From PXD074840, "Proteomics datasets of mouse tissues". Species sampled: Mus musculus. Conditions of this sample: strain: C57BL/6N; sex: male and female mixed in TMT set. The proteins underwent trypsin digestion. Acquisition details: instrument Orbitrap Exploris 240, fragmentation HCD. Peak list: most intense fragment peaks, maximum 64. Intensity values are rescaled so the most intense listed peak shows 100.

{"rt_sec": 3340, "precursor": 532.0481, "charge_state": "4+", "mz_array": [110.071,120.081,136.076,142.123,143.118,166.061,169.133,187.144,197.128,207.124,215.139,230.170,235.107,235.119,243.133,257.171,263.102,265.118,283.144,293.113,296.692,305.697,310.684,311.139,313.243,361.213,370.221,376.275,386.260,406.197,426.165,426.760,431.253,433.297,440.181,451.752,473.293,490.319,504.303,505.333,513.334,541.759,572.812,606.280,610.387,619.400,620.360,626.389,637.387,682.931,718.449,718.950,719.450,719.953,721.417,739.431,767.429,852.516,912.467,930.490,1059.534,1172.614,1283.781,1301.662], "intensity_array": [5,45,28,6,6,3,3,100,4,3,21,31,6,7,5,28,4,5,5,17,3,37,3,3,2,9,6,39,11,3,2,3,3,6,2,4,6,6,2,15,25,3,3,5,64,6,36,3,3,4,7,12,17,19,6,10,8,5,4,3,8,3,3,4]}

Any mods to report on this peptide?
Yes, a TMT 6/10/11-plex tag on K4 and a TMT 6/10/11-plex tag on K13.

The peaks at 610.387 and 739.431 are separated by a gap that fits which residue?
A gap of 129.044 fits glutamate (E), residue mass 129.043.

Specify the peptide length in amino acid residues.
13 residues in total.

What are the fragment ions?
mz,ion
376.275,y1 +K(tmt)
513.334,y2 +H
257.171,y2++
610.387,y3 +P
305.697,y3++
739.431,y4 +E
370.221,y4++
852.516,y5 +L
426.760,y5++
215.139,b2 +TI
572.812,b7++
721.417,y4-H2O
361.213,y4-H2O++
197.128,b2-H2O
187.144,a2
207.124,int PH-CO
235.107,int DF-CO
235.119,int PH
243.133,int EL
263.102,int DF
265.118,int YE-CO
283.144,int FY-CO
293.113,int YE
311.139,int FY
406.197,int YEL
426.165,int DFY
440.181,int FYE
473.293,int K(tmt)D
505.333,int FK(tmt)
620.360,int FK(tmt)D
767.429,int FK(tmt)DF
110.071,imm H
120.081,imm F
136.076,imm Y
230.170,intact tag

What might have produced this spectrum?
TIFK(tmt)DFYELEPHK(tmt)
ID confidence: 99%
Other contenders: none in contention

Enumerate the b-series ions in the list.
b2 and b7.

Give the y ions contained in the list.
y1, y2, y3, y4 and y5.

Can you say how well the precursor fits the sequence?
Compared with the calculated m/z (532.0488), the error amounts to -1.3 ppm.

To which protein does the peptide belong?
Glycogen phosphorylase, muscle form (Pygm, Q9WUB3), residues 467 to 479 (not unique: other genes encoding it, 1).